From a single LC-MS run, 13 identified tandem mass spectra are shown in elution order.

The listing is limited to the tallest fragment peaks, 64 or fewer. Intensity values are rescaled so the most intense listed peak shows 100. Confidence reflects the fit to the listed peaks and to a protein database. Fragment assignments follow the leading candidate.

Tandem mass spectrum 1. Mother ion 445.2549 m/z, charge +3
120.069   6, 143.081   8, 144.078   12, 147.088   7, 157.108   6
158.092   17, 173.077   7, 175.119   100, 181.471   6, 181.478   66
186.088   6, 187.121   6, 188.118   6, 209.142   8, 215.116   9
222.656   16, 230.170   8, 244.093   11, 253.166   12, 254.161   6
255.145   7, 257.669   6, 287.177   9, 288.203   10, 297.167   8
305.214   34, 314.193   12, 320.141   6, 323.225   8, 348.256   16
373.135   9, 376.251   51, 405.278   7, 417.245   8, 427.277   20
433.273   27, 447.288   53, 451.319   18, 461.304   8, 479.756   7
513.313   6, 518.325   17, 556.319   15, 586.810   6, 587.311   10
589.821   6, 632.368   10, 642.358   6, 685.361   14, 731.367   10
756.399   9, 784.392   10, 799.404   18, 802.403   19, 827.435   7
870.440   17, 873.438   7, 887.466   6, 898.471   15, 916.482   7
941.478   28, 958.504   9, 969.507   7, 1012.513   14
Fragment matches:
* 175.119 = y1 +R
* 222.656 = y3²⁺ +LR
* 287.177 = y4²⁺ +E
* 887.466 = y7 +ANE
* 958.504 = y8 +A
* 479.756 = y8²⁺
* 376.251 = b1 +(+304.21)-A
* 447.288 = b2 +A
* 518.325 = b3 +A
* 632.368 = b4 +N
* 157.108 = y1-H2O
* 158.092 = y1-NH3
* 314.193 = y2-NH3
* 427.277 = y3-NH3
* 556.319 = y4-NH3
* 685.361 = y5-NH3
* 799.404 = y6-NH3
* 870.440 = y7-NH3
* 941.478 = y8-NH3
* 348.256 = a1
* 143.081 = internal AA
* 186.088 = internal AN
* 244.093 = internal NE
* 373.135 = internal NEE
* 305.214 = cleaved tag
Best hit: (+304.21)-AAANEELRR
Match probability: 0.99
Modifications: a TMTpro tag on the N-terminus; Share of listed intensity explained: 55%; Taxon: Mus musculus

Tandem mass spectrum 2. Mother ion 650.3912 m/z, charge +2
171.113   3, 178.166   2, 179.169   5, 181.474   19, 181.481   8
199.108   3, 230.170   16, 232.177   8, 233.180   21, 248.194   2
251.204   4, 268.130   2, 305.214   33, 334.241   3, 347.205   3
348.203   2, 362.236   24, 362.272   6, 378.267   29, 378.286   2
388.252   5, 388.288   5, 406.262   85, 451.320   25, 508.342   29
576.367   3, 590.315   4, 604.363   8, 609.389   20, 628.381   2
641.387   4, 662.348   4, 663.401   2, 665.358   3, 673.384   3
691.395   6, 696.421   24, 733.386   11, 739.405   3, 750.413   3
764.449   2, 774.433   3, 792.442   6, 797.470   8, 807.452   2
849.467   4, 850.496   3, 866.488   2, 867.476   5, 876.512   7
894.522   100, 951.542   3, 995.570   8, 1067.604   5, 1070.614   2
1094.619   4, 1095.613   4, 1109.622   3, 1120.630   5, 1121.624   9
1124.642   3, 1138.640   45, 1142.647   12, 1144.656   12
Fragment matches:
* 451.320 = y1 +K(+304.21)
* 508.342 = y2 +G
* 609.389 = y3 +T
* 696.421 = y4 +S
* 797.470 = y5 +T
* 894.522 = y6 +P
* 406.262 = b1 +(+304.21)-T
* 604.363 = b3 +PT
* 691.395 = b4 +S
* 792.442 = b5 +T
* 849.467 = b6 +G
* 876.512 = y6-H2O
* 673.384 = b4-H2O
* 774.433 = b5-H2O
* 378.267 = a1
* 576.367 = a3
* 663.401 = a4
* 764.449 = a5
* 641.387 = precursor-H2O²⁺
* 171.113 = internal PT-CO
* 199.108 = internal PT
* 305.214 = cleaved tag
Best hit: (+304.21)-TPTSTGK(+304.21)
Match probability: 0.99
Modifications: a TMTpro tag on the N-terminus and a TMTpro tag on K7; Share of listed intensity explained: 58%; Taxon: Mus musculus

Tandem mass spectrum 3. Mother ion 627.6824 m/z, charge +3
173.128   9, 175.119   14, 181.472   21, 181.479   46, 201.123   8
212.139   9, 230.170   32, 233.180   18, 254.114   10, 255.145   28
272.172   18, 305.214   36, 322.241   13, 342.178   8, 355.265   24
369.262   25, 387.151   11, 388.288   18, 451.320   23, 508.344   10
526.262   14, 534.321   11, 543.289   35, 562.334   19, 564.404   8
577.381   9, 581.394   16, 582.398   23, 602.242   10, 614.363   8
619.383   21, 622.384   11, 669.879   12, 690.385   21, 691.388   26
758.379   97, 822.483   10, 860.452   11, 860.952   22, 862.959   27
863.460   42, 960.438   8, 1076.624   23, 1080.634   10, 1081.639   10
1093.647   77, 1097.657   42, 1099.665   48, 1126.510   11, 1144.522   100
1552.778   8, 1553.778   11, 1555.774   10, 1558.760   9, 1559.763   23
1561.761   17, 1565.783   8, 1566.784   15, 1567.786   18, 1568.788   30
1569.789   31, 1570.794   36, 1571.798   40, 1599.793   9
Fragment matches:
* 175.119 = y1 +R
* 272.172 = y2 +P
* 543.289 = y5 +PSS
* 758.379 = y7 +SQ
* 960.438 = y9 +SD
* 1144.522 = y11 +PS
* 369.262 = b1²⁺ +(+304.21)-K(+304.21)
* 562.334 = b5²⁺
* 669.879 = b7²⁺ +SQ
* 255.145 = y2-NH3
* 342.178 = y3-NH3
* 526.262 = y5-NH3
* 1126.510 = y11-H2O
* 387.151 = internal PSSD
* 602.242 = internal PSSDSQ
* 305.214 = cleaved tag
Best hit: (+304.21)-K(+304.21)PSSDSQPSSPR
Match probability: 0.99
Modifications: a TMTpro tag on the N-terminus and a TMTpro tag on K1; Share of listed intensity explained: 31%; Taxon: Mus musculus

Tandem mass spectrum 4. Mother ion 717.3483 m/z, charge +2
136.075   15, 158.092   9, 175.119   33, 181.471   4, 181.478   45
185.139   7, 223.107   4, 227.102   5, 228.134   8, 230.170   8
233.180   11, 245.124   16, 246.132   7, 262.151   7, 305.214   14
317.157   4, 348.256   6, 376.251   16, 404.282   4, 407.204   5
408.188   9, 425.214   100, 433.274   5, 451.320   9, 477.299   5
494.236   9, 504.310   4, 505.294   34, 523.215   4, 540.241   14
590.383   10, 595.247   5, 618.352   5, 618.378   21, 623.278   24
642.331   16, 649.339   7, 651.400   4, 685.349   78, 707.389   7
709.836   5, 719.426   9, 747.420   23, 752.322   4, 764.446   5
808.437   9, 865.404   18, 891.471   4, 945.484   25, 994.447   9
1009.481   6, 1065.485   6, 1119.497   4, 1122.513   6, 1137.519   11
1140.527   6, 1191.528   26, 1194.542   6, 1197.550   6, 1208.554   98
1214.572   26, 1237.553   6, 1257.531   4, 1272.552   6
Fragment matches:
* 175.119 = y1 +R
* 262.151 = y2 +S
* 425.214 = y3 +Y
* 540.241 = y4 +D
* 376.251 = b1 +(+304.21)-A
* 505.294 = b2 +E
* 618.378 = b3 +I
* 747.420 = b4 +E
* 1009.481 = b6 +M(+15.99)D
* 158.092 = y1-NH3
* 245.124 = y2-NH3
* 407.204 = y3-H2O
* 408.188 = y3-NH3
* 523.215 = y4-NH3
* 623.278 = y5-CH4SO
* 752.322 = y6-CH4SO
* 865.404 = y7-CH4SO
* 994.447 = y8-CH4SO
* 945.484 = b6-CH4SO
* 348.256 = a1
* 477.299 = a2
* 590.383 = a3
* 719.426 = a4
* 685.349 = precursor-CH4SO²⁺
* 136.075 = immonium Y
* 305.214 = cleaved tag
Best hit: (+304.21)-AEIEM(+15.99)DYSR
Match probability: 0.99
Modifications: a TMTpro tag on the N-terminus and oxidation on M5; Share of listed intensity explained: 56%

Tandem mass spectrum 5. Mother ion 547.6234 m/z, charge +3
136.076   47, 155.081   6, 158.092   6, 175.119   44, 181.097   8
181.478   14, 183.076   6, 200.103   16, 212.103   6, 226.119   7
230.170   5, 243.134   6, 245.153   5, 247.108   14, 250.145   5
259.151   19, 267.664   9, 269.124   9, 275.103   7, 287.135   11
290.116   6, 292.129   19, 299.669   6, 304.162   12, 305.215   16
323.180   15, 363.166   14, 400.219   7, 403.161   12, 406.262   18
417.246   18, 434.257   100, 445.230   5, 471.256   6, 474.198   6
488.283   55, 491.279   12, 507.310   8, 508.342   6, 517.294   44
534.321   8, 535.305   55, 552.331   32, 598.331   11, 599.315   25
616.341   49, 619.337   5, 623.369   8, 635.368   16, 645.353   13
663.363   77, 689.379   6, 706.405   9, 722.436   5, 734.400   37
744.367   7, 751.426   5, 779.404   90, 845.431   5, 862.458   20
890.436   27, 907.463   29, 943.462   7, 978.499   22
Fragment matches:
* 175.119 = y1 +R
* 304.162 = y2 +E
* 417.246 = y3 +L
* 488.283 = y4 +A
* 616.341 = y5 +Q
* 779.404 = y6 +Y
* 907.463 = y7 +Q
* 978.499 = y8 +A
* 434.257 = b1 +(+304.21)-E
* 535.305 = b2 +T
* 663.363 = b3 +Q
* 734.400 = b4 +A
* 862.458 = b5 +Q
* 158.092 = y1-NH3
* 287.135 = y2-NH3
* 400.219 = y3-NH3
* 471.256 = y4-NH3
* 598.331 = y5-H2O
* 599.315 = y5-NH3
* 299.669 = y5-H2O²⁺
* 890.436 = y7-NH3
* 445.230 = y7-H2O²⁺
* 517.294 = b2-H2O
* 645.353 = b3-H2O
* 845.431 = b5-NH3
* 406.262 = a1
* 507.310 = a2
* 635.368 = a3
* 706.405 = a4
* 200.103 = internal QA
* 243.134 = internal LE
* 292.129 = internal QY
* 363.166 = internal AQY
* 136.076 = immonium Y
* 305.215 = cleaved tag
Best hit: (+304.21)-ETQAQYQALER
Match probability: 0.99
Modifications: a TMTpro tag on the N-terminus; Share of listed intensity explained: 78%

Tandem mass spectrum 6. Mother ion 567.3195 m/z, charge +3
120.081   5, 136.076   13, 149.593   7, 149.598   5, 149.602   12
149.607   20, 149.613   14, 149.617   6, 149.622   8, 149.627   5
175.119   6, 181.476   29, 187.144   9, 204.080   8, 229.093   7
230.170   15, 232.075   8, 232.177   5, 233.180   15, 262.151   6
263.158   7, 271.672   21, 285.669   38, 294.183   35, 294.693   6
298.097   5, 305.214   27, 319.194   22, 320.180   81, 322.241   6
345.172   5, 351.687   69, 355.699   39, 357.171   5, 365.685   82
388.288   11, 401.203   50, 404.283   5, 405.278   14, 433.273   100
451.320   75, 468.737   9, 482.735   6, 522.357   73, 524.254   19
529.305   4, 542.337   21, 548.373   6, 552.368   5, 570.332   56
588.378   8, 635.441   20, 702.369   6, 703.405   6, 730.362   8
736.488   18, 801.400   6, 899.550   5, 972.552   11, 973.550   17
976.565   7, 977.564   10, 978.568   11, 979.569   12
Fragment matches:
* 451.320 = y1 +K(+304.21)
* 522.357 = y2 +A
* 635.441 = y3 +I
* 736.488 = y4 +T
* 899.550 = y5 +Y
* 433.273 = b1 +(+304.21)-Q
* 570.332 = b2 +H
* 285.669 = b2²⁺
* 730.362 = b3 +C(+57.02)
* 365.685 = b3²⁺
* 801.400 = b4 +A
* 401.203 = b4²⁺
* 482.735 = b5²⁺ +Y
* 357.171 = b3-NH3²⁺
* 524.254 = b6-H2O²⁺
* 405.278 = a1
* 542.337 = a2
* 702.369 = a3
* 204.080 = internal C(+57.02)A-CO
* 232.075 = internal C(+57.02)A
* 298.097 = internal HC(+57.02)
* 136.076 = immonium Y
* 305.214 = cleaved tag
Best hit: (+304.21)-QHC(+57.02)AYTIAK(+304.21)
Match probability: 0.99
Modifications: a TMTpro tag on the N-terminus, carbamidomethylation on C3 and a TMTpro tag on K9; Share of listed intensity explained: 53%

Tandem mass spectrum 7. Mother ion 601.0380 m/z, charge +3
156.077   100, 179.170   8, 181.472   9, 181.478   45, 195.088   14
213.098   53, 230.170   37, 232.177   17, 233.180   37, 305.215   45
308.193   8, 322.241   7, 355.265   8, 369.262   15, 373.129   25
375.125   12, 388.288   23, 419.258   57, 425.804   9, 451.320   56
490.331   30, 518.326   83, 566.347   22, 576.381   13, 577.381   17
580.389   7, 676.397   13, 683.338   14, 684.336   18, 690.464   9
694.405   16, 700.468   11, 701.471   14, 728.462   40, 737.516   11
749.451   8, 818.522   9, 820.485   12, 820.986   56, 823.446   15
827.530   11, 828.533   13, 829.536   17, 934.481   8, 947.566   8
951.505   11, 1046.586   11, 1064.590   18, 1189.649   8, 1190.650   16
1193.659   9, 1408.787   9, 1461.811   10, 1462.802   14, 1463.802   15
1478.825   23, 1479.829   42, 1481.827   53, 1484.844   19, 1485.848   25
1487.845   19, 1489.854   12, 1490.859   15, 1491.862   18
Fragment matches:
* 451.320 = y1 +K(+304.21)
* 566.347 = y2 +D
* 694.405 = y3 +Q
* 823.446 = y4 +E
* 951.505 = y5 +Q
* 1064.590 = y6 +L
* 737.516 = b1 +(+304.21)-K(+304.21)
* 369.262 = b1²⁺
* 425.804 = b2²⁺ +L
* 676.397 = y3-H2O
* 934.481 = y5-NH3
* 1046.586 = y6-H2O
* 305.215 = cleaved tag
Best hit: (+304.21)-K(+304.21)LQEQDK(+304.21)
Match probability: 0.85
Modifications: a TMTpro tag on the N-terminus, a TMTpro tag on K1 and a TMTpro tag on K7; Share of listed intensity explained: 18%

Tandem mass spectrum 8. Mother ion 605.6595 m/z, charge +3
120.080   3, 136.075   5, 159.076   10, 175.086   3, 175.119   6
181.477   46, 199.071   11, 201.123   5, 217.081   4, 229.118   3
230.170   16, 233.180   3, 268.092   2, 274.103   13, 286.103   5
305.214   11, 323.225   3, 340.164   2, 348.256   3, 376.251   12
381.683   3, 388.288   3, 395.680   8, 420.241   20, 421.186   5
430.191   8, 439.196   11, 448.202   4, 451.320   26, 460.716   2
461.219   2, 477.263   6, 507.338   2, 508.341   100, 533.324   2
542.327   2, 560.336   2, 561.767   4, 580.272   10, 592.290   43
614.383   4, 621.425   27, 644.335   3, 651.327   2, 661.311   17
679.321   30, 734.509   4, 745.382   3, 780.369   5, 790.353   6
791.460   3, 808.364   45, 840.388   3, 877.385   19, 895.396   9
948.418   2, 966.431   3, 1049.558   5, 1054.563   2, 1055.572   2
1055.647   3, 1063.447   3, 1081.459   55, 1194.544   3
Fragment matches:
* 451.320 = y1 +K(+304.21)
* 508.341 = y2 +G
* 621.425 = y3 +L
* 734.509 = y4 +L
* 420.241 = b1 +(+304.21)-D
* 477.263 = b2 +G
* 592.290 = b3 +D
* 679.321 = b4 +S
* 808.364 = b5 +E
* 895.396 = b6 +S
* 966.431 = b7 +A
* 1081.459 = b8 +D
* 1194.544 = b9 +L
* 661.311 = b4-H2O
* 790.353 = b5-H2O
* 877.385 = b6-H2O
* 948.418 = b7-H2O
* 1063.447 = b8-H2O
* 651.327 = a4
* 780.369 = a5
* 159.076 = internal SA
* 199.071 = internal SE-H2O
* 201.123 = internal DL-CO
* 217.081 = internal SE
* 229.118 = internal DL
* 274.103 = internal SAD
* 305.214 = cleaved tag
Best hit: (+304.21)-DGDSESADLLGK(+304.21)
Match probability: 0.99
Modifications: a TMTpro tag on the N-terminus and a TMTpro tag on K12; Share of listed intensity explained: 70%

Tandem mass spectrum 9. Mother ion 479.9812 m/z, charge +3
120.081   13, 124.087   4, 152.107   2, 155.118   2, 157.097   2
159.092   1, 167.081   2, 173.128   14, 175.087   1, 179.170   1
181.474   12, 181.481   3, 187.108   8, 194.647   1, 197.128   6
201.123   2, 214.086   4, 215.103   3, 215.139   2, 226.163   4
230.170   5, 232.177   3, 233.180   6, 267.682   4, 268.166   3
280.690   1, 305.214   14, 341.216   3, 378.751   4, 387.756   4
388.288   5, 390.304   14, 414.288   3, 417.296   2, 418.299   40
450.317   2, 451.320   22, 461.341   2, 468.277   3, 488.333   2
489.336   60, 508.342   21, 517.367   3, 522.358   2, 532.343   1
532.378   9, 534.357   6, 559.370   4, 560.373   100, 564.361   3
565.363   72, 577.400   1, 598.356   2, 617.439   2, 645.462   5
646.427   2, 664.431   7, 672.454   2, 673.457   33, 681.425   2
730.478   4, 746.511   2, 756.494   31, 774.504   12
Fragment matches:
* 451.320 = y1 +K(+304.21)
* 226.163 = y1²⁺
* 508.342 = y2 +G
* 565.363 = y3 +G
* 664.431 = y4 +V
* 418.299 = b1 +(+304.21)-I
* 489.336 = b2 +A
* 560.373 = b3 +A
* 673.457 = b4 +L
* 774.504 = b5 +T
* 756.494 = b5-H2O
* 390.304 = a1
* 461.341 = a2
* 532.378 = a3
* 645.462 = a4
* 746.511 = a5
* 157.097 = internal VG
* 173.128 = internal TV-CO
* 197.128 = internal LT-H2O
* 201.123 = internal TV
* 215.139 = internal LT
* 305.214 = cleaved tag
Best hit: (+304.21)-IAALTVGGK(+304.21)
Match probability: 0.99
Modifications: a TMTpro tag on the N-terminus and a TMTpro tag on K9; Share of listed intensity explained: 77%; Taxon: Mus musculus

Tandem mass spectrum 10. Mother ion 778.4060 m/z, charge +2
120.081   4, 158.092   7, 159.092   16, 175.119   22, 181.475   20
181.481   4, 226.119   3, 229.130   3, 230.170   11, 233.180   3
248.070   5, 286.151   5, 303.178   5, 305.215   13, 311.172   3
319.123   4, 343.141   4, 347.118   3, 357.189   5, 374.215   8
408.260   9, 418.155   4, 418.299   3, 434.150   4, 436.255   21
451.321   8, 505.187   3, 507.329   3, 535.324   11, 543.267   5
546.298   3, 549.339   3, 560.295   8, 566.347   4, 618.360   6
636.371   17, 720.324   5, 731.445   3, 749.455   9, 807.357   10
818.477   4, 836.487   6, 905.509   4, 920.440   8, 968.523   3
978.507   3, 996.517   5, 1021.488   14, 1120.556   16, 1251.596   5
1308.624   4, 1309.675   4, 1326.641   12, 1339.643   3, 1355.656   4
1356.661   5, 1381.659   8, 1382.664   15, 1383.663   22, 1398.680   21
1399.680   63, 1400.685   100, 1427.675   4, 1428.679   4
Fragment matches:
* 175.119 = y1 +R
* 303.178 = y3 +GA
* 374.215 = y4 +A
* 560.295 = y5 +W
* 720.324 = y6 +C(+57.02)
* 807.357 = y7 +S
* 920.440 = y8 +I
* 1021.488 = y9 +T
* 1120.556 = y10 +V
* 436.255 = b1 +(+304.21)-M
* 535.324 = b2 +V
* 636.371 = b3 +T
* 749.455 = b4 +I
* 836.487 = b5 +S
* 996.517 = b6 +C(+57.02)
* 158.092 = y1-NH3
* 229.130 = y2-NH3
* 286.151 = y3-NH3
* 357.189 = y4-NH3
* 543.267 = y5-NH3
* 618.360 = b3-H2O
* 731.445 = b4-H2O
* 818.477 = b5-H2O
* 978.507 = b6-H2O
* 408.260 = a1
* 507.329 = a2
* 968.523 = a6
* 418.155 = internal C(+57.02)WA
* 434.150 = internal SC(+57.02)W
* 505.187 = internal SC(+57.02)WA
* 159.092 = immonium W
* 305.215 = cleaved tag
Best hit: (+304.21)-MVTISC(+57.02)WAGAR
Match probability: 0.99
Modifications: a TMTpro tag on the N-terminus and carbamidomethylation on C6; Share of listed intensity explained: 42%; Taxon: Mus musculus

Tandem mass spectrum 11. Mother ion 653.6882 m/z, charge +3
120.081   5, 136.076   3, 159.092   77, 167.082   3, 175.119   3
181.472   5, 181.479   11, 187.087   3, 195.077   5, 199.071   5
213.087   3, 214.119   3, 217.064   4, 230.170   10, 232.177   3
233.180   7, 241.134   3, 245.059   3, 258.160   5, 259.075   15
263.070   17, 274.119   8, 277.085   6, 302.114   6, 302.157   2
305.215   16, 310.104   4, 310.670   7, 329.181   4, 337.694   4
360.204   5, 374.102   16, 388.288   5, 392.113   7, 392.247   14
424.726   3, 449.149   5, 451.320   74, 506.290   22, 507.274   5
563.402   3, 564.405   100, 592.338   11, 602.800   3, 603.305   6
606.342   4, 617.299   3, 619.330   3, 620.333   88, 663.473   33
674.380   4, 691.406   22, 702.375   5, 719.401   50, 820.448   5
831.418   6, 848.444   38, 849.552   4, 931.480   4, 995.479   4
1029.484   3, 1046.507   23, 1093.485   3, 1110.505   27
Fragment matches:
* 451.320 = y1 +K(+304.21)
* 564.405 = y2 +L
* 663.473 = y3 +V
* 849.552 = y4 +W
* 392.247 = b1 +(+304.21)-S
* 506.290 = b2 +N
* 620.333 = b3 +N
* 719.401 = b4 +V
* 848.444 = b5 +E
* 995.479 = b6 +M(+15.99)
* 1110.505 = b7 +D
* 603.305 = b3-NH3
* 702.375 = b4-NH3
* 831.418 = b5-NH3
* 931.480 = b6-CH4SO
* 1046.507 = b7-CH4SO
* 1093.485 = b7-NH3
* 592.338 = a3
* 691.406 = a4
* 820.448 = a5
* 214.119 = internal NV
* 259.075 = internal EM(+15.99)-H2O
* 263.070 = internal M(+15.99)D
* 274.119 = internal DW-CO
* 277.085 = internal EM(+15.99)
* 302.114 = internal DW
* 374.102 = internal EM(+15.99)D-H2O
* 392.113 = internal EM(+15.99)D
* 449.149 = internal M(+15.99)DW
* 159.092 = immonium W
* 305.215 = cleaved tag
Best hit: (+304.21)-SNNVEM(+15.99)DWVLK(+304.21)
Match probability: 0.99
Modifications: a TMTpro tag on the N-terminus, oxidation on M6 and a TMTpro tag on K11; Share of listed intensity explained: 84%

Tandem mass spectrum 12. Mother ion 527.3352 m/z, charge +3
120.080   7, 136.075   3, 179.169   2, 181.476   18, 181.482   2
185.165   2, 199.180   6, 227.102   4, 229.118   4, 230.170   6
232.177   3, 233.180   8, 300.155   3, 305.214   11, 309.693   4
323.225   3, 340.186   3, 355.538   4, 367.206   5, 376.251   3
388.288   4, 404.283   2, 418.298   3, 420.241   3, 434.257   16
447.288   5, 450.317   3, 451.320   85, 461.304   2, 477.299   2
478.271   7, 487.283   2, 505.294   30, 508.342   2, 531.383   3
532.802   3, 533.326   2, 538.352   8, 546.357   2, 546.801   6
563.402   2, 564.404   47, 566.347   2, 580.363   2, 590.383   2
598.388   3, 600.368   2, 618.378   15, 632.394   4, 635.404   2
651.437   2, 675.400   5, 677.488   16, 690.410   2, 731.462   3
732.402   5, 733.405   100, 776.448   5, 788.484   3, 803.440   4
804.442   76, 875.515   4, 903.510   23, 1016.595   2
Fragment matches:
* 451.320 = y1 +K(+304.21)
* 564.404 = y2 +I
* 677.488 = y3 +L
* 538.352 = y7²⁺
* 434.257 = b1 +(+304.21)-E
* 505.294 = b2 +A
* 618.378 = b3 +L
* 733.405 = b4 +D
* 804.442 = b5 +A
* 903.510 = b6 +V
* 1016.595 = b7 +L
* 487.283 = b2-H2O
* 600.368 = b3-H2O
* 477.299 = a2
* 590.383 = a3
* 776.448 = a5
* 875.515 = a6
* 229.118 = internal LD
* 300.155 = internal ALD
* 305.214 = cleaved tag
Best hit: (+304.21)-EALDAVLIK(+304.21)
Match probability: 0.99
Modifications: a TMTpro tag on the N-terminus and a TMTpro tag on K9; Share of listed intensity explained: 73%; Taxon: Mus musculus

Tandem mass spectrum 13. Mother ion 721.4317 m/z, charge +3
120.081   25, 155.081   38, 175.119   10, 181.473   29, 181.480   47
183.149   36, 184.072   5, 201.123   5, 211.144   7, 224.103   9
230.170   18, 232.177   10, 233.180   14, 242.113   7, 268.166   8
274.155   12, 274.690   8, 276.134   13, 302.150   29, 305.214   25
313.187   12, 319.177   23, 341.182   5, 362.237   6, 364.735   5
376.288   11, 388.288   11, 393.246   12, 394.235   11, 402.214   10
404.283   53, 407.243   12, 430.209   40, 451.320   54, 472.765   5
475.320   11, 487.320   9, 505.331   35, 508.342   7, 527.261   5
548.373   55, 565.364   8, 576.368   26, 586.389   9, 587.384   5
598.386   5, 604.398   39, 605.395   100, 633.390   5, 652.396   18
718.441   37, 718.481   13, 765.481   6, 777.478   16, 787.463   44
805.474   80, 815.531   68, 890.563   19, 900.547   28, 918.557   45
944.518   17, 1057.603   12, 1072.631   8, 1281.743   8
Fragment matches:
* 451.320 = y1 +K(+304.21)
* 548.373 = y2 +P
* 274.690 = y2²⁺
* 605.395 = y3 +G
* 718.481 = y4 +I
* 815.531 = y5 +P
* 404.283 = b1 +(+304.21)-V
* 505.331 = b2 +T
* 604.398 = b3 +V
* 718.441 = b4 +N
* 805.474 = b5 +S
* 918.557 = b6 +L
* 1072.631 = b8 +PG
* 587.384 = y3-H2O
* 487.320 = b2-H2O
* 586.389 = b3-H2O
* 787.463 = b5-H2O
* 900.547 = b6-H2O
* 376.288 = a1
* 777.478 = a5
* 890.563 = a6
* 155.081 = internal PG
* 183.149 = internal LP-CO
* 201.123 = internal TV
* 211.144 = internal LP
* 268.166 = internal LPG
* 276.134 = internal FQ
* 302.150 = internal PGF
* 430.209 = internal PGFQ
* 527.261 = internal PGFQP
* 120.081 = immonium F
* 305.214 = cleaved tag
Best hit: (+304.21)-VTVNSLPGFQPIGPK(+304.21)
Match probability: 0.99
Modifications: a TMTpro tag on the N-terminus and a TMTpro tag on K15; Share of listed intensity explained: 71%; Taxon: Mus musculus

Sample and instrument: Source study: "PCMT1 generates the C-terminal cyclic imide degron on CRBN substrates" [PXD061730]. Species in the dataset: Homo sapiens and Mus musculus. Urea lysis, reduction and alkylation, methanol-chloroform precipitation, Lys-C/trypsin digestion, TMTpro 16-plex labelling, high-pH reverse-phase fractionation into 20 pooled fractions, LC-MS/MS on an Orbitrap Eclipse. Conditions of this sample: run type: fraction series; material: hippocampus; tmt channels: wild type and Crbn knockout mice (4 each); fraction: 10. Digestion: trypsin. The instrument was Orbitrap Eclipse, and the fragmentation method was HCD.